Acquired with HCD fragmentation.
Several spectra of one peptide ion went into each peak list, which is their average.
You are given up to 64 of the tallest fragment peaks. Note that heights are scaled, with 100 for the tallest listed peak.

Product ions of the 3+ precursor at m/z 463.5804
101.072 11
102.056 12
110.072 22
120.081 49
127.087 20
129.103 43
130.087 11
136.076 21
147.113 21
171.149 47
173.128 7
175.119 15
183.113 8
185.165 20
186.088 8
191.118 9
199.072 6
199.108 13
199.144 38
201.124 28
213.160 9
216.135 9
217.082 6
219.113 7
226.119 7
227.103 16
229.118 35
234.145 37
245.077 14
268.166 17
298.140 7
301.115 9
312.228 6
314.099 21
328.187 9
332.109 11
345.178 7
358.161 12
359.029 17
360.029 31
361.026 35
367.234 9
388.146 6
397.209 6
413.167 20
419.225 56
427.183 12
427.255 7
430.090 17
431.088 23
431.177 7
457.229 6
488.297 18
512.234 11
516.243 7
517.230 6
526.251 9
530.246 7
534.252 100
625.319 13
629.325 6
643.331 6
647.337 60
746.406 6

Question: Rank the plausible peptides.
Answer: VVIDESVIDGQSK
Confidence: confident, 99%

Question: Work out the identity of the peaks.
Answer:
101.072	Q immonium
102.056	E immonium
129.103	y1-H2O
130.087	y1-NH3
147.113	y1
171.149	a2
199.144	b2
216.135	y2-H2O
234.145	y2
301.115	internal-DGQ
312.228	b3
314.099	internal-DES-H2O
328.187	internal-VID
332.109	internal-DES
345.178	y3-NH3
358.161	internal-IDE
388.146	internal-DGQS
419.225	y4
427.255	b4
431.177	internal-DESV
457.229	internal-VIDE
516.243	y5-H2O
517.230	y5-NH3
534.252	y5
625.319	b6-H2O
629.325	y6-H2O
643.331	b6
647.337	y6
746.406	y7

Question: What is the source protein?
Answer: ATP-dependent Clp protease ATP-binding subunit ClpX (clpX, P0A6H1), residues 396 to 408.

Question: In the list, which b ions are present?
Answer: b2, b3, b4 and b6.

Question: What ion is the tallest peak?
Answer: The identity of the m/z 534.252 peak is y5: the last 5 residues (DGQSK), charge 1+.